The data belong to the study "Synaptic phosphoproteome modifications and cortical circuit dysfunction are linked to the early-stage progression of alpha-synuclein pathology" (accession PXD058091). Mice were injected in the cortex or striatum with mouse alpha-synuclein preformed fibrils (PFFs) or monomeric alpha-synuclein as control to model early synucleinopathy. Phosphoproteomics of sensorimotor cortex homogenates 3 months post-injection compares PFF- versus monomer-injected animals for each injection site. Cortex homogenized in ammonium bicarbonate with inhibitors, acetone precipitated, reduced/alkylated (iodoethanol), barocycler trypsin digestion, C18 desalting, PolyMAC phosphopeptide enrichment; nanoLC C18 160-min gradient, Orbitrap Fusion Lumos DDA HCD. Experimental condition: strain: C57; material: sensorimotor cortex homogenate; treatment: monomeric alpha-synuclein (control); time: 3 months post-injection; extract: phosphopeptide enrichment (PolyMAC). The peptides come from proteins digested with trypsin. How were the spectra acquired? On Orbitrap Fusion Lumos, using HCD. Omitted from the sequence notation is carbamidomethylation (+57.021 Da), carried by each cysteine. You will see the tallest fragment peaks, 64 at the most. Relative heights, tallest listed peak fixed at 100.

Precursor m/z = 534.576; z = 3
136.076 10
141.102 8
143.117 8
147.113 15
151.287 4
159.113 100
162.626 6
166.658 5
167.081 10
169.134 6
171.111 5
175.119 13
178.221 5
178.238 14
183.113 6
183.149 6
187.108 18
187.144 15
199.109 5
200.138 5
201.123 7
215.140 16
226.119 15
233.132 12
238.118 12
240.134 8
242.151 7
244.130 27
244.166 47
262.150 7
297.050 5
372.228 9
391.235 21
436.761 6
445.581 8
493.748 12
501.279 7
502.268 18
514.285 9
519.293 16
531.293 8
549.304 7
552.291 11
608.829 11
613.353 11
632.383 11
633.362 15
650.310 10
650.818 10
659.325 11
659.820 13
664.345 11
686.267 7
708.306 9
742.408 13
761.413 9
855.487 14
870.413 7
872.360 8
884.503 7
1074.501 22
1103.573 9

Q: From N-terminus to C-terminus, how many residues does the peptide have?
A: The peptide is 13 residues long.

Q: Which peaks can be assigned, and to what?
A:
m/z 147.113: y1
m/z 159.113: a2
m/z 187.108: b2
m/z 244.166: y2
m/z 391.235: y3
m/z 501.279: y4-H2O
m/z 502.268: y4-NH3
m/z 519.293: y4
m/z 632.383: y5
m/z 659.325: y11-H3PO4(2+)
m/z 659.820: y11-H3PO4(2+) isotope
m/z 708.306: y11(2+)
m/z 761.413: y6
m/z 872.360: b8-H3PO4
m/z 1074.501: y9-H3PO4

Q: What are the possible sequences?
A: SVDKS[Phospho]DEELQFPK
Probability: 99%
Could also be: none in contention

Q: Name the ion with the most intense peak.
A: You are looking at a2 at m/z 159.113, which corresponds to the first 2 residues (SV), charge 1+, minus CO.

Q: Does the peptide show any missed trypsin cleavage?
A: 1 (after K4).

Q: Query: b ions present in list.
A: b2.

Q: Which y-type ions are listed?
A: y1, y2, y3, y4, y5, y6 and y11.